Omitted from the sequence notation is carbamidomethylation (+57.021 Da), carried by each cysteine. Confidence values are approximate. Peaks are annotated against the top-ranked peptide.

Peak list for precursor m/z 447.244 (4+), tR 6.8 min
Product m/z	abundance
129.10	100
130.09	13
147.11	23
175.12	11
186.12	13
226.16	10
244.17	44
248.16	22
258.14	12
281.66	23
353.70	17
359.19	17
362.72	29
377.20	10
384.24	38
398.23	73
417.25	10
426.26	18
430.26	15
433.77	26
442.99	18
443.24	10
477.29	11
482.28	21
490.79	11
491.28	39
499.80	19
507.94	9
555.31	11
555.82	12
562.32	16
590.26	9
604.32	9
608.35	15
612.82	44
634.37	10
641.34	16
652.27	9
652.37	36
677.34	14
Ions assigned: 129.10 = y1-H2O; 130.09 = y1-NH3; 147.11 = y1; 186.12 = int(GK); 248.16 = y2; 258.14 = int(KE); 281.66 = y5++; 359.19 = y3-H2O; 362.72 = b6++; 377.20 = y3; 398.23 = b7++; 482.28 = b9-H2O++; 491.28 = b9++; 555.31 = b10++; 555.82 = b10++ 13C; 562.32 = y5; 604.32 = b11-NH3++; 612.82 = b11++; 641.34 = b12++; 677.34 = y6
Peptide call: RSRPLNAVSQDGKETK (confidence 99%)

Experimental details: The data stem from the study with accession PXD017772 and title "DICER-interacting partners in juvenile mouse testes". The origin of the sample is Mus musculus. Conditions of this sample: material: testis lysate; time: 17-18 days postpartum; treatment: anti-DICER immunoprecipitation; extract: immunoprecipitate, on-bead trypsin digest. Enzyme: trypsin. Recorded with HCD fragmentation (instrument: Q Exactive HF-X).